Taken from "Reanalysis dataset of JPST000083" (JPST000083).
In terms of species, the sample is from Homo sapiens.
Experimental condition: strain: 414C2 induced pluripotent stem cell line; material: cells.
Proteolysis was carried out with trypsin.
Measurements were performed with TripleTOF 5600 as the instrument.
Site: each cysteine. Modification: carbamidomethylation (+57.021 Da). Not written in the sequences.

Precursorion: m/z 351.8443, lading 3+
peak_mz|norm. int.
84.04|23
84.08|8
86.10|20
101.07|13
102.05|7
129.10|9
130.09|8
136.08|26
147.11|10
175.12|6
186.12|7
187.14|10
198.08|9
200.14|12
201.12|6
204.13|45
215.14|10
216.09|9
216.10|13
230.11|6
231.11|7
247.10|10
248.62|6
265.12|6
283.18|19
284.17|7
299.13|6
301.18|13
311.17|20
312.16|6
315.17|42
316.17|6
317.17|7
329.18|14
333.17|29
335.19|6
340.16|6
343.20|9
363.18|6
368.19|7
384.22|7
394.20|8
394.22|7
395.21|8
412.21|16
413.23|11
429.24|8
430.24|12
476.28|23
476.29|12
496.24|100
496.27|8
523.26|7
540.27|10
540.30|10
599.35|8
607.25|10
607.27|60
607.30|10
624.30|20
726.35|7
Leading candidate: GGTLTQYEGK
Certainty: secure, 99%
Mass error: -2.6 ppm | Bonds covered: 7 of 9 | From protein: UTP--glucose-1-phosphate uridylyltransferase (UGP2, Q16851) | Residues: 292-301 | Species: Homo sapiens
Fragment assignments: 496.24 is y4, 607.27 is y5-NH3, 204.13 is y2, 315.17 is y3-H2O, 333.17 is y3, 136.08 is immonium Y, 84.04 is immonium E-H2O, 311.17 is b4-H2O, 624.30 is y5, 86.10 is immonium L/I, 412.21 is b5-H2O, 329.18 is b4, 216.10 is b3, 540.27 is b6-H2O, 147.11 is y1, 343.20 is internal LTQ, 129.10 is y1-H2O, 198.08 is b3-H2O, 84.08 is immonium K-NH3, 130.09 is y1-NH3, 186.12 is y2-H2O, 102.05 is immonium E, 363.18 is y6++, 248.62 is y4++